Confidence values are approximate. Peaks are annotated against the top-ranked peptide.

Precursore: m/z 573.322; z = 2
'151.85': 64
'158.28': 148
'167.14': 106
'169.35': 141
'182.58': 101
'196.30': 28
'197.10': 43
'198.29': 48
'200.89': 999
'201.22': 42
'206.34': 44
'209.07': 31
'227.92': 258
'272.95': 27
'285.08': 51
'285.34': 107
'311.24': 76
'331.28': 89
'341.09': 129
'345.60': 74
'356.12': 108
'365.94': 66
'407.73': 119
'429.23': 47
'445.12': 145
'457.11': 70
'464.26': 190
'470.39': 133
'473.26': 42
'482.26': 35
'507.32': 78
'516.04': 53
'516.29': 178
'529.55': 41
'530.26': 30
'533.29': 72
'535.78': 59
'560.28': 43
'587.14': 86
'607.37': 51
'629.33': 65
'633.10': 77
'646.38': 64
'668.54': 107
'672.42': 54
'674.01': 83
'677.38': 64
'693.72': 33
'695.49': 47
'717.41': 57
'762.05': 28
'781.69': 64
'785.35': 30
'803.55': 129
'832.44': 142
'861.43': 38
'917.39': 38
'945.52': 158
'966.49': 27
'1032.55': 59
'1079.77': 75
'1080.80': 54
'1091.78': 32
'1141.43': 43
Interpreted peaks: 533.29: y5; 646.38: y6; 717.41: y7; 832.44: y8; 945.52: y9; 473.26: y9++; 1032.55: y10; 429.23: b4; 464.26: y9-H2O++; 482.26: b5-H2O
Proposed peptide: LSIDALN[Deamidated]LTGK [0.85]
Matched intensity: 15%
Backbone bonds with an ion: 6 of 10
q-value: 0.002
Protein match: Phosphoglycerate kinase (A0A8R2AUN3)
Protein's organism: Bombyx mori
Neutral mass: 1144.629 Da

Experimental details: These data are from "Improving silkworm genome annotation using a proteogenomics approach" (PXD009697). The sample was obtained from Bombyx mori. The peptides come from proteins digested with trypsin. Acquisition instrument: LTQ Orbitrap.